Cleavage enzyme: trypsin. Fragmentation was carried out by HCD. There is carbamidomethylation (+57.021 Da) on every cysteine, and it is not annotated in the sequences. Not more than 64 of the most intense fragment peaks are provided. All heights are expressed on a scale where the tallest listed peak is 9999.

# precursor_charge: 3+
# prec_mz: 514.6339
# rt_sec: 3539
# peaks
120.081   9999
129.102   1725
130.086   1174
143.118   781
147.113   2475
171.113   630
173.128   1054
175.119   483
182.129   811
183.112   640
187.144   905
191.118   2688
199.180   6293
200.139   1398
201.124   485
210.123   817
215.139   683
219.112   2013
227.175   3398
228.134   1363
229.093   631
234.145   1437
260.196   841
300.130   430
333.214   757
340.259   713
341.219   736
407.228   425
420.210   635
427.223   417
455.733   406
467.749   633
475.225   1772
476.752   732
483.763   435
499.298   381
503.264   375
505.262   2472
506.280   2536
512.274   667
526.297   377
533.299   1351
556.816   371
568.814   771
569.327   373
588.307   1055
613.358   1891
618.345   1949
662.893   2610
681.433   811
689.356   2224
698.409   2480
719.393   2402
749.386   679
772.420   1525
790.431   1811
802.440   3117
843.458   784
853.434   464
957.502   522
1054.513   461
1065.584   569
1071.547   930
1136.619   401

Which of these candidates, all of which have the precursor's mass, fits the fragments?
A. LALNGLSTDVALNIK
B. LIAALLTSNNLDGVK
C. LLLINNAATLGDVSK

C

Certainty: very high
Annotation: y1-H2O = 129.102, y1-NH3 = 130.086, y1 = 147.113, a2 = 199.180, b2 = 227.175, y2 = 234.145, internal NNA = 300.130, y3 = 333.214, b3 = 340.259, internal LIN = 341.219, y5 = 505.262, y6 = 618.345, b6 = 681.433, y7 = 719.393, y8-H2O = 772.420, y8 = 790.431, y9-H2O = 843.458, y10-H2O = 957.502, y11-H2O = 1071.547